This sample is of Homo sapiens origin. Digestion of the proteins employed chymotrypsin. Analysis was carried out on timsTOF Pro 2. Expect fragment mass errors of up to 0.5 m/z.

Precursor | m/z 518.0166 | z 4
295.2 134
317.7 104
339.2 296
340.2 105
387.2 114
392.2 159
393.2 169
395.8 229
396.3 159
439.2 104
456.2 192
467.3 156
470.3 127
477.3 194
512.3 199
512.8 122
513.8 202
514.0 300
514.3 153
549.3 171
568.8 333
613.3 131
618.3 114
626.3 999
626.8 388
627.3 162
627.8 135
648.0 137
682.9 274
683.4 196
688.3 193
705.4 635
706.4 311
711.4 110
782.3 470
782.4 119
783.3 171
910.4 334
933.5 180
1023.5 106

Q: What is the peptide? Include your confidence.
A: KDKDFAIDIIKSTHDHW, confident, 99%

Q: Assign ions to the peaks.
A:
m/z 317.7: b(5)^2
m/z 439.2: y(3)-18
m/z 467.3: b(8)^2
m/z 470.3: b(4)-17
m/z 512.3: y(8)^2
m/z 513.8: parent-18^4
m/z 568.8: y(9)^2
m/z 626.3: y(10)^2
m/z 648.0: y(16)^3
m/z 682.9: y(11)^2
m/z 688.3: b(6)-17 or b(12)^2
m/z 705.4: b(6)
m/z 706.4: b(6)+i
m/z 782.3: y(6)
m/z 910.4: y(7)
m/z 933.5: b(8)
m/z 1023.5: y(8)

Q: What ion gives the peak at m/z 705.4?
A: The peak at m/z 705.4 is b(6): the first 6 residues (KDKDFA), charge 1+.

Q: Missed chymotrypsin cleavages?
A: Yes, 1; the enzyme did not cut after F5.